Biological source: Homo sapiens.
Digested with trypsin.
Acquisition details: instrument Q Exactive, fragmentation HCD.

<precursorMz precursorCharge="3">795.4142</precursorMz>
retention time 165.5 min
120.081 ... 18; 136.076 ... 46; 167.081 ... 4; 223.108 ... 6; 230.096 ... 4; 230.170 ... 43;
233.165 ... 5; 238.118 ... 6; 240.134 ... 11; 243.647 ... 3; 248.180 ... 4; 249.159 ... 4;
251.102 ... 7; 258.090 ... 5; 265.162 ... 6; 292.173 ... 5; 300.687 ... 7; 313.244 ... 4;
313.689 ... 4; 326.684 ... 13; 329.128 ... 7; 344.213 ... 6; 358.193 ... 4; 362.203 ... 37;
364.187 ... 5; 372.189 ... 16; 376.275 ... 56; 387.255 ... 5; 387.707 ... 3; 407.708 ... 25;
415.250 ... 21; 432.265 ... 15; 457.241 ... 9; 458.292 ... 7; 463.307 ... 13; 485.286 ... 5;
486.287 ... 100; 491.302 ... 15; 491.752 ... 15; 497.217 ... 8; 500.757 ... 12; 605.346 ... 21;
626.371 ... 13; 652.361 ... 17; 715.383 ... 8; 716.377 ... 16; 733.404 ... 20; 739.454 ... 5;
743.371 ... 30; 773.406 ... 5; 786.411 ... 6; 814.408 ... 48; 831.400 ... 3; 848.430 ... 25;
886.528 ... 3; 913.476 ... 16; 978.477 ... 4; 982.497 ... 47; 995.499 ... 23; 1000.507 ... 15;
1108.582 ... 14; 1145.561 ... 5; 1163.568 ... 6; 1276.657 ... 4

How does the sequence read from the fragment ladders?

The precursor is at m/z 795.4142, its charge is 3+, and its neutral mass is 2383.221 Da.

Beginning at water plus a proton (19.018), read the y ions from the C-terminus:
y1 376.275: +357.257 = K(+229.16)
y2 491.302: +115.027 = D
y3 605.346: +114.044 = N
y4 733.404: +128.058 = Q
y5 848.430: +115.026 = D
y6 995.499: +147.069 = F
y7 1108.582: +113.083 = L/I
Last y -> MH+ (whole peptide): 1275.65 = a gap of unknown composition

b ions in order from the N-terminus, measured from a proton (1.007):
b1 344.213: +343.206 = N with the terminal +229.16
b2 415.250: +71.037 = A
b3 486.287: +71.037 = A
b5 743.371: +257.084 = maybe C(+57.02) + P, or E + Q; order not shown
b6 814.408: +71.037 = A
b7 913.476: +99.068 = V
b8 1000.507: +87.031 = S
b9 1163.568: +163.061 = Y
b10 1276.657: +113.089 = L/I

What the steps support is (+229.16)-NAA[257.084]AVSYLLFDQNDK(+229.16); they leave the rest open. I and L are not distinguished.

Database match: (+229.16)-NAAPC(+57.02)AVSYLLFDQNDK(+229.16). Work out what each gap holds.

Gap 257.084 -> PC(+57.02) (257.083)
Its calculated mass is 2383.225 Da, and the precursor gives 2383.221.

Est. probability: 99%
Fragment annotation: 486.287 -> b3 | 376.275 -> y1 | 814.408 -> b6 | 982.497 -> b8-H2O | 136.076 -> immonium Y | 230.170 -> cleaved tag | 743.371 -> b5 | 848.430 -> y5 | 995.499 -> y6 | 415.250 -> b2 | 605.346 -> y3 | 733.404 -> y4 | 120.081 -> immonium F | 716.377 -> y4-NH3 | 913.476 -> b7 | 491.302 -> y2 | 1000.507 -> b8 | 1108.582 -> y7 | 240.134 -> int. AAP | 251.102 -> int. SY | 329.128 -> int. APC(+57.02) | 458.292 -> a3 | 786.411 -> a6 | 344.213 -> b1 | 223.108 -> int. SY-CO | 1163.568 -> b9 | 258.090 -> int. PC(+57.02) | 1145.561 -> b9-H2O | 364.187 -> int. SYL | 387.255 -> a2 | 230.096 -> int. PC(+57.02)-CO | 1276.657 -> b10 | 978.477 -> y6-NH3 | 831.400 -> y5-NH3